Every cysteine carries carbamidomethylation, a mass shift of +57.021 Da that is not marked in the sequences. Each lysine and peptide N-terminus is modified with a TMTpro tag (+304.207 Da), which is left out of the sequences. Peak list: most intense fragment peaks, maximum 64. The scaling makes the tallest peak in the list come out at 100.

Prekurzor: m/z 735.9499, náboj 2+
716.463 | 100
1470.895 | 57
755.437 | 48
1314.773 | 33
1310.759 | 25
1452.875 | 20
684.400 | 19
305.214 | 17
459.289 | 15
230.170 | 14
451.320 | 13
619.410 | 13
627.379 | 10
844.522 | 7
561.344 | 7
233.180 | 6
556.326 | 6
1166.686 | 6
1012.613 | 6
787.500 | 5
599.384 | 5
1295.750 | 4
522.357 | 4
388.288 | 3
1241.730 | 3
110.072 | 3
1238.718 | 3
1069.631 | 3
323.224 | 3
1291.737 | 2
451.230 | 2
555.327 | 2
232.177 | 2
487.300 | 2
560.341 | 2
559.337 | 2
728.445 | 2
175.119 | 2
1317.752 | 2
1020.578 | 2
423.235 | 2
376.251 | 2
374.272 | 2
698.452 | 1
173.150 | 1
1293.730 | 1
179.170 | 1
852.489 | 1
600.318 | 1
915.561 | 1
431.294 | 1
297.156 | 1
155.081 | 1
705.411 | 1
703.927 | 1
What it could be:
1. PGPAGAPPAK 99%
Modified residues: only the fixed ones | Explained intensity: 66% | Backbone bonds with an ion: 9 of 9 | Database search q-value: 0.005 | Observed mass: 1469.885 Da | Residues the ladder does not order: none
Explained peaks: 716.463 [y4] | 1470.895 [precursor] | 755.437 [b6] | 684.400 [b5] | 305.214 [whole tag] | 459.289 [b2] | 451.320 [y1] | 619.410 [y3] | 627.379 [b4] | 844.522 [y6] | 1012.613 [y8] | 787.500 [y5] | 599.384 [a4] | 522.357 [y2] | 1069.631 [y9] | 1020.578 [b9] | 374.272 [a1] | 698.452 [y4-H2O] | 852.489 [b7] | 915.561 [y7] | 431.294 [a2] | 297.156 [int PAGA] | 155.081 [int GP]

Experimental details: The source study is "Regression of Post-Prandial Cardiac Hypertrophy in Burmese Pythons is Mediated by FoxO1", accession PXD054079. Sample source (organism): Python bivittatus. Recorded for this sample: material: heart ventricle tissue; mixed: pooled feeding timepoints (TMT multiplex). The peptides result from digestion with trypsin. Instrument: Q Exactive HF-X. Where isotope peaks gave a fragment's charge, it was converted to its singly charged m/z.